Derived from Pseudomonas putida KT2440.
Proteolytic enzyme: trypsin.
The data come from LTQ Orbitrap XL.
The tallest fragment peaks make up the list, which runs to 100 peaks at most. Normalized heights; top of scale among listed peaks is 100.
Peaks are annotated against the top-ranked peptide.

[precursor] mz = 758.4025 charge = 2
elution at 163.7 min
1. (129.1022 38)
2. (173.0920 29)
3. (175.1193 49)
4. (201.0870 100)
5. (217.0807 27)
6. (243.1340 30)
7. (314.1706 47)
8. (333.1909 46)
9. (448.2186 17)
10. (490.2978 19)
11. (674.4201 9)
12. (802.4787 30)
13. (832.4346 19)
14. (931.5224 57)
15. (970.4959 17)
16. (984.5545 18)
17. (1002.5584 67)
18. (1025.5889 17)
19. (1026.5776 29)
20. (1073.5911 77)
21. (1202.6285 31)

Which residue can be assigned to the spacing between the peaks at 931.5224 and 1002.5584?
It works out to 71.0360, which fits alanine (A) (residue mass 71.0371).

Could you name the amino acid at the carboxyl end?
R, arginine.

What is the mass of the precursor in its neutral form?
1514.790 Da, i.e. (m/z − 1.00728) × 2.

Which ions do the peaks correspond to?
{"175.1193": "y1 +R", "490.2978": "y4 +TLT", "674.4201": "y6 +AL", "802.4787": "y7 +Q", "931.5224": "y8 +E", "1002.5584": "y9 +A", "1073.5911": "y10 +A", "1202.6285": "y11 +E", "201.0870": "b2 +AE", "314.1706": "b3 +L", "984.5545": "y9-H2O", "173.0920": "a2", "243.1340": "internal EL"}

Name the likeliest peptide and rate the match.
AELEAAEQALTLTR (near certain)

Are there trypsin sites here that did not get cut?
None were missed.

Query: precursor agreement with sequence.
The m/z calculates to 758.4043, so the error is -2.4 ppm.

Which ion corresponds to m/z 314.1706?
Assignment for m/z 314.1706: b3, i.e. the first 3 residues (AEL), charge 1+.